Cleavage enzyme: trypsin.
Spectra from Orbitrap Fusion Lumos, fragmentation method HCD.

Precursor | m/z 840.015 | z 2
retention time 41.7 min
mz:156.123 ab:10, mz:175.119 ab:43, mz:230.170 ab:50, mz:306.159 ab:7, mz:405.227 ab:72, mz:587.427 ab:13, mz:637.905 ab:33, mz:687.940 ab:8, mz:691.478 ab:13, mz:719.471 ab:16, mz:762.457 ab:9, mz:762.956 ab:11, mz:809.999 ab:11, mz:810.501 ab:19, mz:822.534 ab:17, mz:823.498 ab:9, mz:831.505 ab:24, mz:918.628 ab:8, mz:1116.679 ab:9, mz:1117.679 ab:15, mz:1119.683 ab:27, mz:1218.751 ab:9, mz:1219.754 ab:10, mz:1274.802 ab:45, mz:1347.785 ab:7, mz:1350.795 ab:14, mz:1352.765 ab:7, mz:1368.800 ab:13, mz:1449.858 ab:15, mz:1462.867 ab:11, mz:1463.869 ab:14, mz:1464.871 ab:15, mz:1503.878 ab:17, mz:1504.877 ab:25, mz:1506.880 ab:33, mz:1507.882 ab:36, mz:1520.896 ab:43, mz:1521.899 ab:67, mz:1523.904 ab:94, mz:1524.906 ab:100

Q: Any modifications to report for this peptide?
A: Yes, report a TMT 6/10/11-plex tag on the N-terminus, a TMT 6/10/11-plex tag on K1 and a TMT 6/10/11-plex tag on K2.

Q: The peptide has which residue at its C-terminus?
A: R = arginine.

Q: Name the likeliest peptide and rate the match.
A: [TMT6plex]-K[TMT6plex]K[TMT6plex]QSDVMR
Estimated probability: 99%

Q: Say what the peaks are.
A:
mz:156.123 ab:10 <?>, mz:175.119 ab:43 <y1>, mz:230.170 ab:50 <intact tag>, mz:306.159 ab:7 <y2>, mz:405.227 ab:72 <y3>, mz:587.427 ab:13 <b1>, mz:637.905 ab:33 <b5++>, mz:687.940 ab:8 <?>, mz:691.478 ab:13 <?>, mz:719.471 ab:16 <?>, mz:762.457 ab:9 <?>, mz:762.956 ab:11 <?>, mz:809.999 ab:11 <?>, mz:810.501 ab:19 <?>, mz:822.534 ab:17 <?>, mz:823.498 ab:9 <?>, mz:831.505 ab:24 <parent-NH3++>, mz:918.628 ab:8 <?>, mz:1116.679 ab:9 <?>, mz:1117.679 ab:15 <?>, mz:1119.683 ab:27 <?>, mz:1218.751 ab:9 <?>, mz:1219.754 ab:10 <?>, mz:1274.802 ab:45 <b5>, mz:1347.785 ab:7 <?>, mz:1350.795 ab:14 <?>, mz:1352.765 ab:7 <?>, mz:1368.800 ab:13 <?>, mz:1449.858 ab:15 <?>, mz:1462.867 ab:11 <?>, mz:1463.869 ab:14 <?>, mz:1464.871 ab:15 <?>, mz:1503.878 ab:17 <?>, mz:1504.877 ab:25 <?>, mz:1506.880 ab:33 <?>, mz:1507.882 ab:36 <?>, mz:1520.896 ab:43 <?>, mz:1521.899 ab:67 <?>, mz:1523.904 ab:94 <?>, mz:1524.906 ab:100 <?>

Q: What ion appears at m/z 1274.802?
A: Assignment for m/z 1274.802: b5, i.e. the first 5 residues (KKQSD), charge 1+.

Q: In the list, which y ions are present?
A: y1, y2 and y3.